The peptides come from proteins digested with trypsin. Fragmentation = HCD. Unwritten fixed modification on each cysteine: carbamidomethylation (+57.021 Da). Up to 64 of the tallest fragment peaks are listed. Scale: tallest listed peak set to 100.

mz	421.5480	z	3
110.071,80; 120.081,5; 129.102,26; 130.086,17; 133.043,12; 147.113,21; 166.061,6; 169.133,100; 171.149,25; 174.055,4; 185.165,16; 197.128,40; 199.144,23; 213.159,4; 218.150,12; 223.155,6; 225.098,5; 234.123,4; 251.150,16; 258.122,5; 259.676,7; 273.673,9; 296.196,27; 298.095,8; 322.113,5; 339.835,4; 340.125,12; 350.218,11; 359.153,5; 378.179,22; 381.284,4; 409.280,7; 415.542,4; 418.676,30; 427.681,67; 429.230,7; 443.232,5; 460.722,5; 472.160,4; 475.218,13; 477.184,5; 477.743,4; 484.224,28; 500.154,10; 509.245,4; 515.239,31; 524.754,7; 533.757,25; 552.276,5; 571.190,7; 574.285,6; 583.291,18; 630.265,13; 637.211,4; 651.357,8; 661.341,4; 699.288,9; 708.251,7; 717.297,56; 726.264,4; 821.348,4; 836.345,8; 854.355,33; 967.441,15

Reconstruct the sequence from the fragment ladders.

The neutral mass is 1261.622 Da for the 3+ precursor at m/z 421.5480.

y series, read from the C-terminus, starting from water plus a proton (19.018):
y1 147.113: +128.095 = K
y2 218.150: +71.037 = A
y3 378.179: +160.029 = C(+57.02)
y4 515.239: +137.060 = H
y5 630.265: +115.026 = D
y6 717.297: +87.032 = S
y7 854.355: +137.058 = H
y8 967.441: +113.086 = L/I
The whole peptide (MH+) lies 295.19 above the last y ion, matching an unresolved gap

b ions, from the N-terminus, starting at a proton (1.007):
b2 197.128: +196.121 = a gap that may be P + V (this step gives no order)
b3 296.196: +99.068 = V
b4 409.280: +113.084 = L/I

That gives <196.121>VLHSDHCAK; these steps do not settle the rest. Leu and Ile weigh the same, so both are written L.

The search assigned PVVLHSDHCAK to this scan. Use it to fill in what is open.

196.121: PV, 196.121 by calculation
Whole peptide: calculated 1261.624 Da, measured 1261.622.

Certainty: confident
Fragment assignments: y1 +K (147.113), y2 +A (218.150), y3 +C (378.179), y4 +H (515.239), y4^2+ (258.122), y5 +D (630.265), y6 +S (717.297), y6^2+ (359.153), y7 +H (854.355), y7^2+ (427.681), y8 +L (967.441), y8^2+ (484.224), y9^2+ +V (533.757), y10^2+ +V (583.291), b2 +PV (197.128), b3 +V (296.196), b4 +L (409.280), b5^2+ +H (273.673), b8^2+ +SDH (443.232), y1-H2O (129.102), y1-NH3 (130.086), y6-H2O (699.288), y7-H2O (836.345), y7-H2O^2+ (418.676), y8-H2O^2+ (475.218), y9-H2O^2+ (524.754), y10-H2O^2+ (574.285), a2 (169.133), a4 (381.284), precursor-H2O^3+ (415.542), VV-CO internal (171.149), VL-CO internal (185.165), VV internal (199.144), VL internal (213.159), LH-CO internal (223.155), HS internal (225.098), LH internal (251.150), HC internal (298.095), HSD-H2O internal (322.113), HSD internal (340.125), VLH internal (350.218), HSDH internal (477.184), SDHC internal (500.154), imm H (110.071), imm C(cam) (133.043)